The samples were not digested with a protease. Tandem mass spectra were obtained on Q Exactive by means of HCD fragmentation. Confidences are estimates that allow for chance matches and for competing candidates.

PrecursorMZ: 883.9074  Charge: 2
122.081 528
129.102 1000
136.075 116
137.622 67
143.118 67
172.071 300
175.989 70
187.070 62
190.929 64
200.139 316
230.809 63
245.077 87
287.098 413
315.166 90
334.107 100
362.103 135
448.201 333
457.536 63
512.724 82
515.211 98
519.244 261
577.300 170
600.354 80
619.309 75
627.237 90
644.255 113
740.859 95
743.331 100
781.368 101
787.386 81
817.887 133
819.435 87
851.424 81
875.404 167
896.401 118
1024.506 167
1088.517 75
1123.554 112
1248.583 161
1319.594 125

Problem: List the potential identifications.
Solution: NGDLDEVKDYVAKGED
Certainty: 99%

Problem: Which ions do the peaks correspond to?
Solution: 136.075 immonium Y, 172.071 b2, 187.070 internal-GE, 200.139 internal-AK, 245.077 y2-H2O, 287.098 b3, 315.166 internal-KGE, 448.201 y4, 515.211 b5, 519.244 y5, 627.237 b6-NH3, 644.255 b6, 740.859 y13++, 743.331 b7, 781.368 y7, 817.887 y15-H2O++, 875.404 precursor-NH3++, 896.401 y8, 1024.506 y9, 1123.554 y10, 1248.583 b11, 1319.594 b12

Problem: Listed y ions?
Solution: y4, y5, y7, y8, y9, y10 and y13.